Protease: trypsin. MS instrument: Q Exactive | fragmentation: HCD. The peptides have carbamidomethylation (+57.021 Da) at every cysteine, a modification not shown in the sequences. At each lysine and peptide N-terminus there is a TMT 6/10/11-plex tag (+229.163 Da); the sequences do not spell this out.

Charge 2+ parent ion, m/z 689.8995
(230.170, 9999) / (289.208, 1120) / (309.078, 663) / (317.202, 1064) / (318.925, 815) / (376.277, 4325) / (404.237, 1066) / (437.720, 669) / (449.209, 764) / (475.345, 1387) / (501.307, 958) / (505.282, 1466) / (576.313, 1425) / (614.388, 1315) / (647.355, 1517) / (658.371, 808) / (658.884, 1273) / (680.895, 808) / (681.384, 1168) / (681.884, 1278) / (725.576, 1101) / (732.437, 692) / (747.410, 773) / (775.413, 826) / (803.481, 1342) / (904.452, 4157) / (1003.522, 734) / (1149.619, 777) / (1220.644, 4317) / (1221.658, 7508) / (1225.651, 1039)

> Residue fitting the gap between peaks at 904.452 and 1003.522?
Gap 99.070: valine (V), residue mass 99.068.

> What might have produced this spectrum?
* SSTAAQEVK (confidence 0.99)

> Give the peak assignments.
intact tag 230.170, a1 289.208, b1 317.202, y1 376.277, b2 404.237, y2 475.345, b3 505.282, b4 576.313, b5 647.355, p-18^2 680.895, p-17^2 681.384, p-17^2 isotope 681.884, y4 732.437, b6 775.413, y5 803.481, b7 904.452, b8 1003.522